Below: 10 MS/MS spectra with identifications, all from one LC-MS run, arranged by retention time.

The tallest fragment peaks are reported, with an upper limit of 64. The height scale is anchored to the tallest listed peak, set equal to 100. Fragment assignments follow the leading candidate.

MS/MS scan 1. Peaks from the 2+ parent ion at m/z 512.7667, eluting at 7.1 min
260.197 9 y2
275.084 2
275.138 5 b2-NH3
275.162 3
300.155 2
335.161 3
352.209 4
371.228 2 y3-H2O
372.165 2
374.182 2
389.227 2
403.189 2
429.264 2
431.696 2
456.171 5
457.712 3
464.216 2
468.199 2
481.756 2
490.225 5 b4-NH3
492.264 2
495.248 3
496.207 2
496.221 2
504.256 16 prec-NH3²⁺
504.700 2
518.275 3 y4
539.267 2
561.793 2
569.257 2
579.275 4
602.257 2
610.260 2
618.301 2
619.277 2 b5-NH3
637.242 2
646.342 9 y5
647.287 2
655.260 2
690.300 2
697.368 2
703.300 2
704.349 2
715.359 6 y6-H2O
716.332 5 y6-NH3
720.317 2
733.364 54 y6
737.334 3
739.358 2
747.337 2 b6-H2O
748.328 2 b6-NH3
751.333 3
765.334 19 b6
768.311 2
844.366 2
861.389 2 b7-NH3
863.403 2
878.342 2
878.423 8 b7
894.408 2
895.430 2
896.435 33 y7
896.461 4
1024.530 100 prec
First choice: KYSQEELK
How sure: almost certain, 99%
PTMs: none
Intensity explained: 73%
Bond coverage: 6 of 7
Protein: Uncharacterized protein (Amuc_1717, B2UMH9)

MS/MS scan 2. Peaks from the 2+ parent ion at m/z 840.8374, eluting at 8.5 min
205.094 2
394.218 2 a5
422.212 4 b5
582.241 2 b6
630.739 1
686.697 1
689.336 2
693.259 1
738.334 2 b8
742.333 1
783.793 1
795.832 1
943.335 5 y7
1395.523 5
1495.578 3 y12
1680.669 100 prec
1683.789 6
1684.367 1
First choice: GGAVHC[Carbamidomethyl]GVC[Carbamidomethyl]STC[Carbamidomethyl]MER
How sure: highly likely, 90%
PTMs: carbamidomethylation on C6, carbamidomethylation on C9 and carbamidomethylation on C12
Intensity explained: 84%
Bond coverage: 4 of 14
Protein: 7-cyano-7-deazaguanine synthase (queC, B2UN88)

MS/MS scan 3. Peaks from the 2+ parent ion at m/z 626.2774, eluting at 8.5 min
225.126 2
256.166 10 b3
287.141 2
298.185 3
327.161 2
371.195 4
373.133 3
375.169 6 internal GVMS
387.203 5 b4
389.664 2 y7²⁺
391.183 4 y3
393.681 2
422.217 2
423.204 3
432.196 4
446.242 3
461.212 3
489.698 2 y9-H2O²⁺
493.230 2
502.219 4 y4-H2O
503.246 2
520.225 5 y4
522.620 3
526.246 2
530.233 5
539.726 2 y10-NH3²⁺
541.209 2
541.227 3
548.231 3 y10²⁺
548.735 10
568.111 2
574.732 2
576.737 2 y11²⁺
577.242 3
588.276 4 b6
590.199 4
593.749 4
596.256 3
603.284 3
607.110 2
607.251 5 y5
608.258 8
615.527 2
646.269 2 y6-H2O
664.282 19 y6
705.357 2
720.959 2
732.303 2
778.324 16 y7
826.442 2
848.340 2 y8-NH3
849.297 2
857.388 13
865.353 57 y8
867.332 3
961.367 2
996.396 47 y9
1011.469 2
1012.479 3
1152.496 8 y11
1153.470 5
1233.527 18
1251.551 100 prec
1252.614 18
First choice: VGVMSNGSEDEK
How sure: almost certain, 99%
PTMs: none
Intensity explained: 64%
Bond coverage: 9 of 11
Protein: Phosphate acyltransferase (plsX, B2UMF9)

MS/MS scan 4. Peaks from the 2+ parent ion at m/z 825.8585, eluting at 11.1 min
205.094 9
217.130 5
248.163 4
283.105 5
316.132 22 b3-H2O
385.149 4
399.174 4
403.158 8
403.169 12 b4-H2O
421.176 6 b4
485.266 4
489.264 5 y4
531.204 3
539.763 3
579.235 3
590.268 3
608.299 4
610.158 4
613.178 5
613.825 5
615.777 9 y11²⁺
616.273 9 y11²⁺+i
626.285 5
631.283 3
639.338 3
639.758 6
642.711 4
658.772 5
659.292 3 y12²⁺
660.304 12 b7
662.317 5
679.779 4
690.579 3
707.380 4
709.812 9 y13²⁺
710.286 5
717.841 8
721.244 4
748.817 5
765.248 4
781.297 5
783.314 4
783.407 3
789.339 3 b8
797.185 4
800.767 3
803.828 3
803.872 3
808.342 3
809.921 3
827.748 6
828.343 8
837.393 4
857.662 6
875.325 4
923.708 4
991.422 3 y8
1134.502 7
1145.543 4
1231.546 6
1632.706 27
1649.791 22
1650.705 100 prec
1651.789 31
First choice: TMTSPAAEDEENLDK
How sure: highly likely, 90%
PTMs: none
Intensity explained: 39%
Bond coverage: 6 of 14
Protein: Aminoglycoside phosphotransferase (Amuc_2100, B2UPN1)

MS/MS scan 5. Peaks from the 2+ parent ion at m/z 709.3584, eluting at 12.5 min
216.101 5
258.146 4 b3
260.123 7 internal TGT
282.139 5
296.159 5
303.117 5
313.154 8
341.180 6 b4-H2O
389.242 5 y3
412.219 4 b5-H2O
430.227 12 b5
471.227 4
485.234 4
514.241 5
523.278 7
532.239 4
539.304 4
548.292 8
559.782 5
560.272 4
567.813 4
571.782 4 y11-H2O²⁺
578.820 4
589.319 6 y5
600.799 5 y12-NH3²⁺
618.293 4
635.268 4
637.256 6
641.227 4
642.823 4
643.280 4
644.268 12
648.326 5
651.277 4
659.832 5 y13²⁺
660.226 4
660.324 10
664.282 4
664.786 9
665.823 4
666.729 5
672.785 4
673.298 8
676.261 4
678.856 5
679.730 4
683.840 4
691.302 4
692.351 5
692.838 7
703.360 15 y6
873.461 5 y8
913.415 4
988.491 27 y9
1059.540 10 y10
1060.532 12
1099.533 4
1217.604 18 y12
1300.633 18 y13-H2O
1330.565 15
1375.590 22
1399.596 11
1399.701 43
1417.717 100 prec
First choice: VTGTADGINAELEK
How sure: almost certain, 99%
PTMs: none
Intensity explained: 44%
Bond coverage: 9 of 13
Protein: succinate dehydrogenase (Amuc_0985, B2UQS9)

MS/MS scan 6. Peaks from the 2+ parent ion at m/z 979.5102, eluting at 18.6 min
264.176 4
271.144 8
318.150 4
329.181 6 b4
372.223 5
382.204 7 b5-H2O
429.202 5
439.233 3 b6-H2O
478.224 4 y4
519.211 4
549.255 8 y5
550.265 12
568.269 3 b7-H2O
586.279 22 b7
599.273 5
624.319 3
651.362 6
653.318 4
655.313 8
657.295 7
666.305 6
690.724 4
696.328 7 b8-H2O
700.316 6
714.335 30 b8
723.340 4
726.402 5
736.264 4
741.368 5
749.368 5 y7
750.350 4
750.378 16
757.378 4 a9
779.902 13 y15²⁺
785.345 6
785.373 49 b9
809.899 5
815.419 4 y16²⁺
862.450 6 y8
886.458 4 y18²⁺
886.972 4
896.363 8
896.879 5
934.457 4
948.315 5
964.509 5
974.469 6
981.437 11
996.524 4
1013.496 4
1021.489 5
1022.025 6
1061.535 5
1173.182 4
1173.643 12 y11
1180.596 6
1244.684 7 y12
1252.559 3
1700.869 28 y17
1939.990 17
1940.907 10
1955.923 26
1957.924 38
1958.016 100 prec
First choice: SVAAAGEQAPLTLSIADTSR
How sure: almost certain, 99%
PTMs: none
Intensity explained: 50%
Bond coverage: 11 of 19

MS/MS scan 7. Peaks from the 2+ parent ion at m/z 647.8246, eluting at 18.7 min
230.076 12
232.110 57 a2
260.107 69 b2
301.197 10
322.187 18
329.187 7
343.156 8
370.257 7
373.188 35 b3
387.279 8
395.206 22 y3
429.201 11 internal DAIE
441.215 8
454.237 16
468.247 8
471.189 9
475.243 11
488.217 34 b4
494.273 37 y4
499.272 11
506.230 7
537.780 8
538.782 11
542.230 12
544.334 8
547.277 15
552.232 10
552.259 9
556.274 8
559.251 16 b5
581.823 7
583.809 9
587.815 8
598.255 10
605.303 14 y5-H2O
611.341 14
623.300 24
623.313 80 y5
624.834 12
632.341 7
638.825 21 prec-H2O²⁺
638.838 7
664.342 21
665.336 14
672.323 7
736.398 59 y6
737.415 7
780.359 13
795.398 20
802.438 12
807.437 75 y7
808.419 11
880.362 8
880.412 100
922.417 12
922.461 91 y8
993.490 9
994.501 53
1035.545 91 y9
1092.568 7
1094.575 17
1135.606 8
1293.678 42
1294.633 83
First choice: C[Carbamidomethyl]VLDAIEVGYR
How sure: almost certain, 99%
PTMs: carbamidomethylation on C1
Intensity explained: 48%
Bond coverage: 7 of 10
Protein: 2,5-didehydrogluconate reductase (Amuc_1800, B2UN07)

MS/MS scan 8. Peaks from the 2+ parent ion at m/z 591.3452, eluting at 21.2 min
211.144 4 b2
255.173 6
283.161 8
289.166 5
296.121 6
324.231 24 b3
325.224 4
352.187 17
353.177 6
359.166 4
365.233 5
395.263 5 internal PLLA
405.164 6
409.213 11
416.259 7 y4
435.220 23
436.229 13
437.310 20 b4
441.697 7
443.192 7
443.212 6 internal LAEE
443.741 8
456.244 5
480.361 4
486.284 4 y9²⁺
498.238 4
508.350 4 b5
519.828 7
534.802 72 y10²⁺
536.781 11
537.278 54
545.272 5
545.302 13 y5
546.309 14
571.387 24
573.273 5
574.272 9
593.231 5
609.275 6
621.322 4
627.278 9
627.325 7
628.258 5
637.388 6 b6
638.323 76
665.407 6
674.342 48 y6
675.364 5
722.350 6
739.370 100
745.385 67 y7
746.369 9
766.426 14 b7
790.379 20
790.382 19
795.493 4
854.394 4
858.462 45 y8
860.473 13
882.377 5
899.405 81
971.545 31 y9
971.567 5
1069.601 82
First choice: LPLLAEELAGR
How sure: almost certain, 99%
PTMs: none
Intensity explained: 33%
Bond coverage: 7 of 10
Protein: DNA polymerase IV (dinB, B2UKN1)

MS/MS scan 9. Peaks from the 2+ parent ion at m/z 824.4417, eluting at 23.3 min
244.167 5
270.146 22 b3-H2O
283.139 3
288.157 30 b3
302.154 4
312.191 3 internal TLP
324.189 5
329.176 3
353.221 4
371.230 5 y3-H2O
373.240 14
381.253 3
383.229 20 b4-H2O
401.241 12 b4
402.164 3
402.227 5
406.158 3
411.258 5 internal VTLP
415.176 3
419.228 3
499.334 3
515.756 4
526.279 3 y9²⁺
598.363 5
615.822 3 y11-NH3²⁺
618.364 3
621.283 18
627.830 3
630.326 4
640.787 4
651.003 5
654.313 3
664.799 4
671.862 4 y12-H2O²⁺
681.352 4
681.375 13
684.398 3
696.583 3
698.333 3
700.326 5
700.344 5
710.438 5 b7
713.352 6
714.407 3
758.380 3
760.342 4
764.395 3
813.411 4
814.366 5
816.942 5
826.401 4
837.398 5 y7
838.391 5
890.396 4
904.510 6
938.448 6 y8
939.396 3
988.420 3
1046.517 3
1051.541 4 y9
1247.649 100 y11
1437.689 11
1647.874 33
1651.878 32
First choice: SVTLPVITMSETLEK
How sure: highly likely, 90%
PTMs: none
Intensity explained: 44%
Bond coverage: 5 of 14
Protein: VWFA domain-containing protein (Amuc_0136, B2ULT6)

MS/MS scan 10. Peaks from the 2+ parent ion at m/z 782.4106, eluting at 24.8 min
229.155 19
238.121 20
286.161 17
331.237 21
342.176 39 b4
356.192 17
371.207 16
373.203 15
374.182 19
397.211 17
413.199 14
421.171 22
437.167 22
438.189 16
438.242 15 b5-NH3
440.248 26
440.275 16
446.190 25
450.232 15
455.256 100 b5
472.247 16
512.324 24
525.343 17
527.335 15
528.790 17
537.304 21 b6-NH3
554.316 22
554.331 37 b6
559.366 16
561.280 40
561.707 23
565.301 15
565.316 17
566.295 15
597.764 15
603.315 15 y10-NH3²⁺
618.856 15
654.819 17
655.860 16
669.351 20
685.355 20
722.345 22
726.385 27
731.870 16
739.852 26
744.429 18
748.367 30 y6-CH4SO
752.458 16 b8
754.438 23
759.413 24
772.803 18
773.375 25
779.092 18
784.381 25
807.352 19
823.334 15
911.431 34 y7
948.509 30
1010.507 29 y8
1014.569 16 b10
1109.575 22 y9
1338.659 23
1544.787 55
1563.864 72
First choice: NIGGLVVVDFIDM[Oxidation]R
How sure: highly likely, 90%
PTMs: oxidation on M13
Intensity explained: 25%
Bond coverage: 6 of 13
Protein: Ribonuclease G (Amuc_0541, B2UP09)

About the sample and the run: Biological source: Akkermansia muciniphila ATCC BAA-835. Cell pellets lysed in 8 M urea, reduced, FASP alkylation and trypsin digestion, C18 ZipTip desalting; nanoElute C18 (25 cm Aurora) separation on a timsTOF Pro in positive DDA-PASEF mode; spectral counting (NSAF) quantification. Recorded for this sample: strain: ATCC BAA-835; treatment: monoculture; medium: BHI base medium; material: cell pellet; time: 24 h. Protein cleavage by trypsin. Data acquired on timsTOF Pro.